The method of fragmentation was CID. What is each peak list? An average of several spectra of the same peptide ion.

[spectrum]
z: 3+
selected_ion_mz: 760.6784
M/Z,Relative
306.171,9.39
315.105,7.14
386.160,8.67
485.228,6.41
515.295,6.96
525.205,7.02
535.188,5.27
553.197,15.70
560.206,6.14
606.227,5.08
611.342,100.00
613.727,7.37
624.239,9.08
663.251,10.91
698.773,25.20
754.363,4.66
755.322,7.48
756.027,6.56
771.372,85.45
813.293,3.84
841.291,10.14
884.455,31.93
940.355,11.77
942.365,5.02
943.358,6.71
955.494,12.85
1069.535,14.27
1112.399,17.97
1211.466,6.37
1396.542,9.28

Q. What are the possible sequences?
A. ATC(+57.02)GYAGC(+57.02)VGDVNALC(+57.02)PPELR, 99%

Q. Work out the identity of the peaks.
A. 611.342 y5, 306.171 y5(2+), 771.372 y6, 884.455 y7, 955.494 y8, 1069.535 y9, 553.197 b5, 624.239 b6, 841.291 b8, 940.355 b9, 1112.399 b11, 1211.466 b12, 1396.542 b14, 315.105 b3-H2O, 535.188 b5-H2O, 606.227 b6-H2O, 663.251 b7-H2O, 525.205 a5, 813.293 a8, 386.160 GDVN internal

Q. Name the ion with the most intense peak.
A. m/z 611.342 is identified as y5, representing the last 5 residues (PPELR), charge 1+.